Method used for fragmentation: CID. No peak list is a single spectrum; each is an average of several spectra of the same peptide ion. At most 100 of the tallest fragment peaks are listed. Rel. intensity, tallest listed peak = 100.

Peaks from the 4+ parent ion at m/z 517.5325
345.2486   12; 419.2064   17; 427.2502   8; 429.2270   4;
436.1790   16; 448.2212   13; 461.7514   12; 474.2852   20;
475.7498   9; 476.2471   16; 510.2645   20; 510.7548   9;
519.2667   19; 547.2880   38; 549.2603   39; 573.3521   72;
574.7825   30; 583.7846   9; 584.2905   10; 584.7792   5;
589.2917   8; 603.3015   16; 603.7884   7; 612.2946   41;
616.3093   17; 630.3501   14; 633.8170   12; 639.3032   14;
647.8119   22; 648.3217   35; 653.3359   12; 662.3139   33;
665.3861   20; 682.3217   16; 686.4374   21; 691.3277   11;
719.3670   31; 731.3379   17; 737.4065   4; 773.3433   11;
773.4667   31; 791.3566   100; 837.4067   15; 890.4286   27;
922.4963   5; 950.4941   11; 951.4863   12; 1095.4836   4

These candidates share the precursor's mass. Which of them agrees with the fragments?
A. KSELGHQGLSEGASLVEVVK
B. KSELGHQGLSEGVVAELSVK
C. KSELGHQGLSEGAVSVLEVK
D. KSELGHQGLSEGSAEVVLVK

KSELGHQGLSEGASLVEVVK, candidate A. How many b and y ions does each candidate match? 14 for A, 7 for B, 9 for C and 9 for D.

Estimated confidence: 99%
Peak labels: [(345.2486, "y3"), (419.2064, "b8(2+)"), (427.2502, "internal VEVV"), (429.2270, "internal SLVE"), (474.2852, "y4"), (475.7498, "b9(2+)"), (510.2645, "b10-H2O(2+)"), (510.7548, "b10-NH3(2+)"), (519.2667, "b10(2+)"), (573.3521, "y5"), (574.7825, "b11-H2O(2+)"), (583.7846, "b11(2+)"), (584.2905, "b11(2+) iso1"), (603.7884, "b12-NH3(2+)"), (612.2946, "b12(2+)"), (639.3032, "b13-NH3(2+)"), (647.8119, "b13(2+)"), (648.3217, "b13(2+) iso1"), (682.3217, "b14-H2O(2+)"), (686.4374, "y6"), (691.3277, "b14(2+)"), (773.4667, "y7"), (837.4067, "b8"), (922.4963, "a9"), (950.4941, "b9"), (951.4863, "b9 iso1")]